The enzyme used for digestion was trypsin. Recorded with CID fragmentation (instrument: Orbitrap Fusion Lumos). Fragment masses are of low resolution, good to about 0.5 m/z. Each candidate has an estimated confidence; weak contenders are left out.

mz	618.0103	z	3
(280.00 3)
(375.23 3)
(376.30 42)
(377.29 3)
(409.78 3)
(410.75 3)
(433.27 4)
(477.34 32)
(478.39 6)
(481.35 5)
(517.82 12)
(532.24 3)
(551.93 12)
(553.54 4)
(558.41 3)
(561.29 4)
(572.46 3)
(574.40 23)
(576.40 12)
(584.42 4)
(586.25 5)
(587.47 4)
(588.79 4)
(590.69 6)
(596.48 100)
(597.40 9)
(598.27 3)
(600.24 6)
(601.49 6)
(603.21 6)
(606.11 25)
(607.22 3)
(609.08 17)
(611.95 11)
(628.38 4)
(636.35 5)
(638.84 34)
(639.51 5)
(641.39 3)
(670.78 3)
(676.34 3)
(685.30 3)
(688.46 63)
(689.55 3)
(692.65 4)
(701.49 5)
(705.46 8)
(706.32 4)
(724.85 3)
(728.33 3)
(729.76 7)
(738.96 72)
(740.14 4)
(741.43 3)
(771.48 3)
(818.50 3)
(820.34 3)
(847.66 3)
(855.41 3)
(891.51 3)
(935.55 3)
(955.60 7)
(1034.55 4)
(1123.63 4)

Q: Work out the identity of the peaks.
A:
| m/z | ion |
|---|---|
| 376.30 | y1 +K(tmt) |
| 477.34 | y2 +T |
| 576.40 | y3 +V |
| 705.46 | y4 +E |
| 818.50 | y5 +L |
| 609.08 | y9^2+ |
| 636.35 | b4 |
| 820.34 | b6 +PS |
| 410.75 | b6^2+ |
| 935.55 | b7 +D |
| 1034.55 | b8 +V |
| 517.82 | b8^2+ |
| 574.40 | b9^2+ +L |
| 638.84 | b10^2+ +E |
| 688.46 | b11^2+ +V |
| 738.96 | b12^2+ +T |
| 558.41 | y3-H2O |
| 611.95 | p-H2O^3+ |
| 377.29 | y1 iso1 |
| 478.39 | y2 iso1 |
| 706.32 | y4 iso1 |

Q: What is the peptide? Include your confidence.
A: (tmt)-SATM(ox)PSDVLEVTK(tmt) (high, 99%)

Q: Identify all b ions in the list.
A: b4, b6, b7, b8, b9, b10, b11 and b12.

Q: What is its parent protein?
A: Eukaryotic initiation factor 4A-I (EIF4A1, P60842), residues 213 to 225.